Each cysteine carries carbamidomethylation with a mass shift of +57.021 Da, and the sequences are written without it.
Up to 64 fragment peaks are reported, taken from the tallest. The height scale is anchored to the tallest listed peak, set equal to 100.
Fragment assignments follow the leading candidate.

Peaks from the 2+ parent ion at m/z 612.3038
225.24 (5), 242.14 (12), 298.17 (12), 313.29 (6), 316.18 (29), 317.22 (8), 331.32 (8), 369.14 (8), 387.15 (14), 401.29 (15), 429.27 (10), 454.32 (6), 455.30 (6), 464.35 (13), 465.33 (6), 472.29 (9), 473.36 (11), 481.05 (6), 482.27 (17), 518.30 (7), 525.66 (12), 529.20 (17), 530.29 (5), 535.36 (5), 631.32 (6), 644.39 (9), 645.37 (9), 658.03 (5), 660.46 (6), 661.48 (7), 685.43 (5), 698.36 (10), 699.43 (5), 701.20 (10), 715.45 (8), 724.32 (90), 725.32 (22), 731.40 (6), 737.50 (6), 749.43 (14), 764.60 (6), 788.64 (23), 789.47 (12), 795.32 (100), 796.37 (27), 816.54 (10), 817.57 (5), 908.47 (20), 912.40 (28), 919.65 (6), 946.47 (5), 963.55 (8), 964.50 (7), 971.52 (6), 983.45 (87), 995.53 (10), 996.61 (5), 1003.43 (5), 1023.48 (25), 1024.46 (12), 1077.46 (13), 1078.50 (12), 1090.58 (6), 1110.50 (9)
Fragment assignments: 242.14 (y2-H2O), 298.17 (b3-H2O), 316.18 (b3), 317.22 (y3), 401.29 (a4), 429.27 (b4), 464.35 (y4), 465.33 (y4 13C), 472.29 (a5), 482.27 (b5-H2O), 631.32 (b6), 724.32 (y6), 725.32 (y6 13C), 795.32 (y7), 796.37 (y7 13C), 908.47 (y8), 946.47 (b9-H2O), 1023.48 (y9), 1024.46 (y9 13C), 1077.46 (b10), 1110.50 (y10)
Candidate sequences:
  LSDLAMEM[Oxidation]GLK - very likely
Modified residues: oxidation on M8
Molecular formula: C51H90N12O18S2
Calculated monoisotopic mass: 1222.5937 Da
Matched intensity: 51%
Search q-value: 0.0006
Source protein: Translation initiation factor IF-2 (infB, Q6MMS6)
Location: 397-407
Organism: Bdellovibrio bacteriovorus
Precursor neutral mass: 1222.593 Da
Stretches of unproven order: G9-L10

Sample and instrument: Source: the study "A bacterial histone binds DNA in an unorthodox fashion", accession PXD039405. Sample conditions: organism: Bdellovibrio bacteriovorus; material: cells; extract: sucrose gradient top fraction (soluble cytosolic proteins); method: LTQ Orbitrap Velos, CID, 120 min stepped gradient. The protease used was trypsin. The spectra were recorded with CID fragmentation. Fragment m/z values are accurate only to about 0.5.